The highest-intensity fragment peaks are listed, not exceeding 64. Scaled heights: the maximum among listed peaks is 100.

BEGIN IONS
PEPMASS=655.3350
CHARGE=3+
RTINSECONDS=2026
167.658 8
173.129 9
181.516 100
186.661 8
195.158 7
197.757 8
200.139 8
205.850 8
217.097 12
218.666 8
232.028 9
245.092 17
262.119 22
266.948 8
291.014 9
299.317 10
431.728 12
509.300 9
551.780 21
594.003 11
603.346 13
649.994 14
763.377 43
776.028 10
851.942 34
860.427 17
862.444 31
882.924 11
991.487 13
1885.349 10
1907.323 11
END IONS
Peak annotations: {"y5": 603.346, "y6": 763.377, "y7": 862.444, "y7^2": 431.728, "y8": 991.487, "y14^2": 851.942, "b2": 262.119, "b7": 860.427, "b9^2": 551.780, "b2-17": 245.092}
Candidate: FNNLQKDIEVC[Carbamidomethyl]NTQIK, good, 90%
Molecular formula: C84H138N24O28S
Calculated monoisotopic mass: 1962.9833 Da
Error: -0.1 ppm
Explained intensity: 44%
Bonds covered: 6 of 15
Protein: Uncharacterized protein (CHLRE_04g217914v5, A0A2K3DTF4)
Protein positions: 871-886
Stretches of unproven order: F1-N2, N3-D7, N12-K16

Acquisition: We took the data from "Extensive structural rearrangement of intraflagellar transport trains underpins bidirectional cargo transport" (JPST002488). Sample: Chlamydomonas reinhardtii. The study determines the structure of retrograde intraflagellar transport trains in Chlamydomonas cilia using cryo-electron tomography and in situ cross-linking mass spectrometry. Cilia from a temperature-sensitive dynein-2 mutant, shifted to the restrictive temperature to enrich retrograde trains, were cross-linked with DSSO during deciliation. Size-exclusion fractions of the digest were analysed by LC-MS in two independent preparations. Sample details: strain: CC-4422 (dhc1b-3, mt+); genotype: dhc1b-3 temperature-sensitive dynein-2 heavy chain mutant; material: cilia; treatment: 34 °C for 10 hours, in situ DSSO cross-linking; medium: Tris-acetate-phosphate (TAP); extract: DSSO cross-linked peptides, size exclusion chromatography fraction; fraction: SEC C4. The peptides result from digestion with trypsin. The mass spectrometer was Orbitrap Eclipse.